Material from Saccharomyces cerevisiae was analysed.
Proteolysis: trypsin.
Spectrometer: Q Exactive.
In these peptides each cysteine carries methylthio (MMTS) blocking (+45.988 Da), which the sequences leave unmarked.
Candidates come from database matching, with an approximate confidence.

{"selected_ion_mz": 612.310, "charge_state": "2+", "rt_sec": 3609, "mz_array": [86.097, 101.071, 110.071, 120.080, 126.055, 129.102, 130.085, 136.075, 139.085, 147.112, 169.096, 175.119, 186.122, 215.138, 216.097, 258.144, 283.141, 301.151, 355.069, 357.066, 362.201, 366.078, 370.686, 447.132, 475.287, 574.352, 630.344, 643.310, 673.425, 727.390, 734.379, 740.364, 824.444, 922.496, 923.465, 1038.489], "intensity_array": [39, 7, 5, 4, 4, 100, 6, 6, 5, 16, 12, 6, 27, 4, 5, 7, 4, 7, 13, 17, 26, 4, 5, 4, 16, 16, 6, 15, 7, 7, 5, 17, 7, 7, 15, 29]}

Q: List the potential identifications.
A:
1) GKDCTVVISQK, 99%

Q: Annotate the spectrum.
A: [(147.112, "y1"), (362.201, "y3"), (475.287, "y4"), (574.352, "y5"), (673.425, "y6"), (923.465, "y8"), (1038.489, "y9"), (186.122, "b2"), (301.151, "b3"), (129.102, "y1-H2O"), (130.085, "y1-NH3"), (258.144, "y2-NH3"), (169.096, "b2-NH3"), (283.141, "b3-H2O"), (216.097, "SQ internal"), (366.078, "DCT internal"), (86.097, "Imm-L/I"), (101.071, "Imm-Q")]

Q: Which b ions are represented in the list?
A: b2 and b3.

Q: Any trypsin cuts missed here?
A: 1 found, after K2.

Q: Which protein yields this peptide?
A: Proteasome subunit alpha type-1 (SCL1, P21243), residues 47 to 57.